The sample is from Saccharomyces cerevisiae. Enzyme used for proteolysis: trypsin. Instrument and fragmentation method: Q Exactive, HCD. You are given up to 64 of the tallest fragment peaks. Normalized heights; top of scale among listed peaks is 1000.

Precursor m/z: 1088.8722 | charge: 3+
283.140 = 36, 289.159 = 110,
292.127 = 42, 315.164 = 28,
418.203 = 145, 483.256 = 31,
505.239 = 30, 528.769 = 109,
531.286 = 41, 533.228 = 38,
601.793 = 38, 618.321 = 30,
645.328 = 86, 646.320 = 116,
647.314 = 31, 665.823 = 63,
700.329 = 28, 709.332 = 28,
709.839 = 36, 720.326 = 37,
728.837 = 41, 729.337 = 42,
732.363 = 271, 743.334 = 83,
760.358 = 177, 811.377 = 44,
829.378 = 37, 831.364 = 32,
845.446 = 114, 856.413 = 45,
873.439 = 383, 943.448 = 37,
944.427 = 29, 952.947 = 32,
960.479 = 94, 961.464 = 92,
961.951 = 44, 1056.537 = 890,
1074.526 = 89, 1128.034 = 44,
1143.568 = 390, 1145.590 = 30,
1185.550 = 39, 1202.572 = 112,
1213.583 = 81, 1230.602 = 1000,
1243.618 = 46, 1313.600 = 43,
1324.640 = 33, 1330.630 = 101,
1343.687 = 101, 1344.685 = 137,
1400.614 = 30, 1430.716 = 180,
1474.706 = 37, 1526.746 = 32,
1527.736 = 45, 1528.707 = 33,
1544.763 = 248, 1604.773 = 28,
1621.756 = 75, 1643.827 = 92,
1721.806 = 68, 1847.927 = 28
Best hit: IPSANYNISNQQSGFVNSISSPNLSNLENR
Certainty: confident
Modified residues: none
Calculated monoisotopic mass: 3263.5807 Da
Share of listed intensity explained: 85%
Bond coverage: 24 of 29
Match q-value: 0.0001
Taxon: Saccharomyces cerevisiae
Residues the ladder does not order: I1-P2, S3-N5, P22-N23, N29-R30
Identified fragments:
mz,ion
289.159,y2
418.203,y3
531.286,y4
645.328,y5
732.363,y6
845.446,y7
1056.537,y9
528.769,y9^2
1143.568,y10
1230.602,y11
1343.687,y12
1430.716,y13
1544.763,y14
1643.827,y15
1847.927,y17
1527.736,y28^2
483.256,b5
646.320,b6
760.358,b7
873.439,b8
960.479,b9
1074.526,b10
1202.572,b11
1330.630,b12
1474.706,b14
1621.756,b15
1213.583,y11-NH3
1526.746,y14-H2O
743.334,b7-NH3
856.413,b8-NH3
943.448,b9-NH3
1185.550,b11-NH3
1313.600,b12-NH3
618.321,a6
292.127,int(SGF)
315.164,int(NIS)
505.239,int(NYNI)
1344.685,y12 13C